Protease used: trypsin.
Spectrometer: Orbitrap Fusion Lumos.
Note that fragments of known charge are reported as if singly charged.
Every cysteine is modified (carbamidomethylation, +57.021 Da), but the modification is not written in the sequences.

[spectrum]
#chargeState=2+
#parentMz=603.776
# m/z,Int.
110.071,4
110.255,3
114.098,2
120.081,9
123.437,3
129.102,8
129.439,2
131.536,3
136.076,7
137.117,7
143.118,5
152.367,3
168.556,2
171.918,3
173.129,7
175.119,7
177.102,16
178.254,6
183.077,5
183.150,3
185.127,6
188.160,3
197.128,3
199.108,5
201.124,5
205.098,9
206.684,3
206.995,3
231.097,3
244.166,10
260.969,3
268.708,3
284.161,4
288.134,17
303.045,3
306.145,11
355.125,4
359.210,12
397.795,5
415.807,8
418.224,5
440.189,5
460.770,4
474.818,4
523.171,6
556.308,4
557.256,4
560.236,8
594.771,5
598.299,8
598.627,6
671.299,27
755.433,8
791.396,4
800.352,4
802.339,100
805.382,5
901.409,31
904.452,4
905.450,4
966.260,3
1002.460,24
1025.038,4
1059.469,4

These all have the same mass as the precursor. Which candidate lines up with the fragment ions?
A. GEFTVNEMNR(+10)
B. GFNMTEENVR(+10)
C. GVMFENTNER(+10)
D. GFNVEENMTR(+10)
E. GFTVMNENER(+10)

E. The matched b and y ions number 1 for A, 3 for B, 2 for C, 3 for D and 8 for E.

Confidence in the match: 0.99
Labelled peaks: 802.339 = y6; 901.409 = y7; 671.299 = y5; 1002.460 = y8; 288.134 = b3-H2O; 177.102 = a2; 306.145 = b3; 205.098 = b2; 120.081 = imm. F; 173.129 = int TV-CO; 185.127 = y1; 201.124 = int TV; 594.771 = p-H2O++; 557.256 = y4